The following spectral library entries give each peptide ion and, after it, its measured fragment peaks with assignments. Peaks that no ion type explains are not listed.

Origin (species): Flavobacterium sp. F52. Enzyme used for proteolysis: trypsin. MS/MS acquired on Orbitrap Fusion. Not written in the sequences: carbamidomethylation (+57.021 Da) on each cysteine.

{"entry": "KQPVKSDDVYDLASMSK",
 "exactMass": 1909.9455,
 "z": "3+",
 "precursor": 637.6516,
 "msms": {"240.135": [91, "b2-NH3"], "257.159": [98, "b2"], "365.184": [106, "y3"], "449.734": [149, "b8++"], "452.214": [151, "y4"], "457.718": [72, "y8++"], "499.268": [137, "b9++"], "523.253": [233, "y5"], "631.651": [115, "parent-H2O+++"], "631.978": [378, "parent-NH3+++"], "642.304": [70, "internal-PVKSDD"], "694.856": [112, "b12++"], "729.837": [175, "y13++"], "730.339": [217, "y13++ M+1"], "751.363": [659, "y7"], "764.881": [72, "b14-H2O++"], "818.898": [83, "y15-H2O++"], "827.900": [999, "y15++"], "882.933": [101, "b16++"], "883.420": [303, "y16-NH3++"], "891.933": [88, "y16++"], "892.436": [131, "y16++ M+1"], "914.425": [317, "y8"]}}
Probability correct: 0.99